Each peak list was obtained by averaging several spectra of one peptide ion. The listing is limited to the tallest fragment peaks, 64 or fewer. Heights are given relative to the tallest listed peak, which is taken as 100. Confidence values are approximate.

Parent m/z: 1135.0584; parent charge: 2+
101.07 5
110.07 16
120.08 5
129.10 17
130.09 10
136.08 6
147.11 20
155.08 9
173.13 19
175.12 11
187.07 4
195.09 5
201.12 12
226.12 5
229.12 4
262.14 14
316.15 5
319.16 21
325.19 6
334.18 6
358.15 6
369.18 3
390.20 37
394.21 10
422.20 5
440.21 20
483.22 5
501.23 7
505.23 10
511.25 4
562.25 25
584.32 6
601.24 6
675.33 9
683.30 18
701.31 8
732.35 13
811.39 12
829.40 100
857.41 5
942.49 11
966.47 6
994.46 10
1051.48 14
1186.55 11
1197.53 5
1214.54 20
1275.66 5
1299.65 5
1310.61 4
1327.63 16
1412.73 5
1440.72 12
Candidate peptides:
1. SIDQGLNEHGYIIPGLGDAGDK [very strong, 99%]
PTMs: none | Molecular formula: C98H153N27O35 | Monoisotopic mass: 2268.1022 Da | Matched intensity: 87% | Bond coverage: 17 of 21
Explained peaks:
m/z 101.07: Q immonium
m/z 110.07: H immonium
m/z 129.10: y1-H2O
m/z 130.09: y1-NH3
m/z 136.08: Y immonium
m/z 147.11: y1
m/z 155.08: PG internal
m/z 173.13: a2
m/z 187.07: DA internal
m/z 195.09: HG internal
m/z 201.12: b2
m/z 229.12: ID internal
m/z 262.14: y2
m/z 316.15: b3
m/z 319.16: y3
m/z 325.19: PGLG internal
m/z 334.18: GYI internal
m/z 358.15: HGY internal
m/z 390.20: y4
m/z 440.21: PGLGD internal
m/z 483.22: b5-H2O
m/z 501.23: b5
m/z 505.23: y5
m/z 511.25: PGLGDA internal
m/z 562.25: y6
m/z 675.33: y7
m/z 732.35: y8
m/z 811.39: y9-H2O
m/z 829.40: y9
m/z 857.41: b8
m/z 942.49: y10
m/z 966.47: a9
m/z 994.46: b9
m/z 1051.48: b10
m/z 1186.55: a11
m/z 1214.54: b11
m/z 1275.66: y13
m/z 1299.65: a12
m/z 1327.63: b12
m/z 1412.73: y14
m/z 1440.72: b13

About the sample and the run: Sample source (organism): Escherichia coli. Fragmentation mode: HCD.